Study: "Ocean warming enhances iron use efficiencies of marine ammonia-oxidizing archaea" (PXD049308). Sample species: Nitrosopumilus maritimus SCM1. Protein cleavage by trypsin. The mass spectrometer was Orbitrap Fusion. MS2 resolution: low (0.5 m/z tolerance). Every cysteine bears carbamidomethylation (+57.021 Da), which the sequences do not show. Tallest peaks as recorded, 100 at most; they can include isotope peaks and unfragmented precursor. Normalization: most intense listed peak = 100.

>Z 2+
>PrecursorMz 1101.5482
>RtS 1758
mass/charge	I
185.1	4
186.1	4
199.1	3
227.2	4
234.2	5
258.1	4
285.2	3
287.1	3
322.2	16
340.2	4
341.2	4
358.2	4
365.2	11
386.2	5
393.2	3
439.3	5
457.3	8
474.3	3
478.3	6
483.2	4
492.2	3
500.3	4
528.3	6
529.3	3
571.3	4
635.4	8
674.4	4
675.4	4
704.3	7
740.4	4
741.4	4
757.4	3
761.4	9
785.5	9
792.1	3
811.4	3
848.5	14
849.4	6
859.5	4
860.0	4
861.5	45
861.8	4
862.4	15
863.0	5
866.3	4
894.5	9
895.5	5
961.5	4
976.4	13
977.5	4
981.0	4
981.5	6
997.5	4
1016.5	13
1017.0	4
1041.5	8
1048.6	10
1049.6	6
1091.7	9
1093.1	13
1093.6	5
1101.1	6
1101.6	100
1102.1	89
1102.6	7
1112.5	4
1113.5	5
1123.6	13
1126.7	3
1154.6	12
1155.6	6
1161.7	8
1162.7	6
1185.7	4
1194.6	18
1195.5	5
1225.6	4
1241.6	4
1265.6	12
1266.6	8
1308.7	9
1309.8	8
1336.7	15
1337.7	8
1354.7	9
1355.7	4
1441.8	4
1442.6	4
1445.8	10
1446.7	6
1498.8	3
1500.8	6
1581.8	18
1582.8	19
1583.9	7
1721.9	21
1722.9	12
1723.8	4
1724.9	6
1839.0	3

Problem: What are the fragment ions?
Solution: 234.2 [y2]; 365.2 [y3]; 457.3 [a5]; 478.3 [y4]; 704.3 [y6]; 740.4 [b8-NH3]; 757.4 [b8]; 761.4 [y7]; 848.5 [y8]; 849.4 [y8 M+1]; 859.5 [y16^2]; 863.0 [b17^2]; 894.5 [b9]; 895.5 [b9 M+1]; 961.5 [y9]; 981.0 [y18^2]; 1016.5 [y19^2]; 1041.5 [b10]; 1048.6 [y10]; 1049.6 [y10 M+1]; 1126.7 [a11]; 1154.6 [b11]; 1155.6 [b11 M+1]; 1161.7 [y11]; 1162.7 [y11 M+1]; 1241.6 [b12]; 1308.7 [y12]; 1309.8 [y12 M+1]; 1336.7 [b13-H2O]; 1354.7 [b13]; 1355.7 [b13 M+1]; 1441.8 [b14]; 1442.6 [b14 M+1]; 1445.8 [y13]; 1446.7 [y13 M+1]; 1724.9 [b17]

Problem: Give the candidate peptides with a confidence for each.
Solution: AVANESNAHFISISGPEIMSK - firm

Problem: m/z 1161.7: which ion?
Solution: Ion y11 is the peak at m/z 1161.7: the last 11 residues (ISISGPEIMSK), charge 1+.

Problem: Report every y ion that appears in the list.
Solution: y2, y3, y4, y6, y7, y8, y9, y10, y11, y12, y13, y16, y18 and y19.

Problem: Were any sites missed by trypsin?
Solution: There are none.